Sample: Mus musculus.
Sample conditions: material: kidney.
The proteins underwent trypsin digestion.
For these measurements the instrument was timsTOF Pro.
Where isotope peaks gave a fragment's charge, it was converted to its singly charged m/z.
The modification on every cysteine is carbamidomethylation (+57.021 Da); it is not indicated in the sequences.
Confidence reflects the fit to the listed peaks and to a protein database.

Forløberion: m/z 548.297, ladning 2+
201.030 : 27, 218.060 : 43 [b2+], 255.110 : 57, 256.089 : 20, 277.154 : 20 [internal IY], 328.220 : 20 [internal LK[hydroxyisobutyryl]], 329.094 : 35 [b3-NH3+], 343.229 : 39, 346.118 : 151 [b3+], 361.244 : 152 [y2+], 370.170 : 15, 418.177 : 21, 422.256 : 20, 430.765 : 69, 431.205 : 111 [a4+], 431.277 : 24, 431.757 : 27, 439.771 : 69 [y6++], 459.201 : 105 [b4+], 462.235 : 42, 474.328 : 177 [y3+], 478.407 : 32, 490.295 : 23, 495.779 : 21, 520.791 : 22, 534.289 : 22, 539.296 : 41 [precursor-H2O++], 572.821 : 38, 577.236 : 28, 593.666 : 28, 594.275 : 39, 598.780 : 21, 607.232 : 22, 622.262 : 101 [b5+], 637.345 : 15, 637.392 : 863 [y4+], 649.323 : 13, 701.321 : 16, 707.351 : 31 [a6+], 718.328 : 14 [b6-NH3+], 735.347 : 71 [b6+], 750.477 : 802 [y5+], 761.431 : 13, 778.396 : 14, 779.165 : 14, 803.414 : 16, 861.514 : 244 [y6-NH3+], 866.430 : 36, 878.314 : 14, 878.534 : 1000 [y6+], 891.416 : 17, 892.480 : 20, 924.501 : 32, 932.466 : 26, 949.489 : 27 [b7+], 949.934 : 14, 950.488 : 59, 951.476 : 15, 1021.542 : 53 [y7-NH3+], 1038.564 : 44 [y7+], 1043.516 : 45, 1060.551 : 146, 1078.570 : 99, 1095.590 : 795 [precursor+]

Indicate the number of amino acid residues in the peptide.
It has 8 residues.

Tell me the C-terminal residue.
Lysine (K)

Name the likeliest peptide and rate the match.
GCQIYLK[hydroxyisobutyryl]K
Est. probability: 85%

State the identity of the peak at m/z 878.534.
m/z: 878.534 | Ion: y6+ | Description: the last 6 residues (QIYLKK), charge 1+

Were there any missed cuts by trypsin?
Zero.

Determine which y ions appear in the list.
y2, y3, y4, y5, y6 and y7.